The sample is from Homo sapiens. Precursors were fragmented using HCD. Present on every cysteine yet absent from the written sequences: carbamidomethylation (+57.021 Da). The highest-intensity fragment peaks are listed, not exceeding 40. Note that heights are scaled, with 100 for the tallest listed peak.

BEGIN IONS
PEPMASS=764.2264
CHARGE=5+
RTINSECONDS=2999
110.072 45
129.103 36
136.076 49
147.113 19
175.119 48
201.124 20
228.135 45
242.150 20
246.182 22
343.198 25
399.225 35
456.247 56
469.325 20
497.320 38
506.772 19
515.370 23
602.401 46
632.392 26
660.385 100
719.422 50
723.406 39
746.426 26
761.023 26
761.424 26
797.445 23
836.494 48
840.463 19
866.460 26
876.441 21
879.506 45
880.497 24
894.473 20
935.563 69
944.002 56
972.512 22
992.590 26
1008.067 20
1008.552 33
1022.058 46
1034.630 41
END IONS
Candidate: RINIYHNTASNTFRVVGVKLQDQQVVINYSIVK
Posterior probability: 90%
Mods: none | Molecular formula: C171H278N50O49 | Mass error: +4.1 ppm | Matched intensity: 69% | From protein: Ena/VASP-like protein (EVL, Q9UI08) | Location: 35-67 | Protein's organism: Homo sapiens
Peaks accounted for:
m/z 147.113: y1 +K
m/z 246.182: y2 +V
m/z 723.406: y6
m/z 836.494: y7 +I
m/z 935.563: y8 +V
m/z 1034.630: y9 +V
m/z 497.320: b4
m/z 660.385: b5 +Y
m/z 797.445: b6 +H
m/z 399.225: b6(2+)
m/z 456.247: b7(2+) +N
m/z 506.772: b8(2+) +T
m/z 894.473: b15(2+)
m/z 944.002: b16(2+) +V
m/z 972.512: b17(2+) +G
m/z 1022.058: b18(2+) +V
m/z 129.103: y1-H2O
m/z 879.506: y15-NH3(2+)
m/z 469.325: a4
m/z 632.392: a5
m/z 201.124: internal SI
m/z 228.135: internal IN
m/z 242.150: internal LQ
m/z 110.072: immonium H
m/z 136.076: immonium Y